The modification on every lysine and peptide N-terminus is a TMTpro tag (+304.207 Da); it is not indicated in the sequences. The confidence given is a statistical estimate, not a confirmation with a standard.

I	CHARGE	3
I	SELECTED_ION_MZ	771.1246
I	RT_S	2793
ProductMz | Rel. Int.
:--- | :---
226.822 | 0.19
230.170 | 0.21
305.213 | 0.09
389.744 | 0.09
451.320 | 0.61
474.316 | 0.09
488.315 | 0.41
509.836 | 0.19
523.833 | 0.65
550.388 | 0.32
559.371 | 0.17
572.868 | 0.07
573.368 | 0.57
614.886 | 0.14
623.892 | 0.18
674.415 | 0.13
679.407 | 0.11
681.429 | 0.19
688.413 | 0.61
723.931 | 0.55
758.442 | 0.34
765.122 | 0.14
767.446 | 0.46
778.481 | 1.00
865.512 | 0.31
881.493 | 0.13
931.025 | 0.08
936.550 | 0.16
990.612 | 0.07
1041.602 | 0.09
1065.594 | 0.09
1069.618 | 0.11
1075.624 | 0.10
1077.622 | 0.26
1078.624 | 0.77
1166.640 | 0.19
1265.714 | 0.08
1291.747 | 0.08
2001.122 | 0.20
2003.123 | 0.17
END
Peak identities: y4+ at 778.481; b4++ at 523.833; y1+ at 451.320; b7++ at 688.413; b5++ at 573.368; b8++ at 723.931; b9++ at 767.446; b3++ at 488.315; b9-H2O++ at 758.442; y2+ at 550.388; y5+ at 865.512; y8+ at 1166.640; y3+ at 681.429; b6++ at 623.892; y6+ at 936.550; parent-H2O+++ at 765.122; b6-H2O++ at 614.886; b11++ at 881.493; b7-H2O++ at 679.407; y4++ at 389.744; cleaved tag at 305.213; y7+ at 1065.594; y9+ at 1265.714; b12++ at 931.025
Candidate sequences:
#1 TKHAVTEASPMVK | very strong, 99%
Molecular formula: C84[13C]21H178N20[15N]6O28S
Monoisotopic mass: 2310.3551 Da
Precursor mass error: -1.4 ppm
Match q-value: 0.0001
Order not fixed by the main ion series: T1-H3

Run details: Cleaved with trypsin. Mass spectrometer used: Orbitrap Fusion Lumos.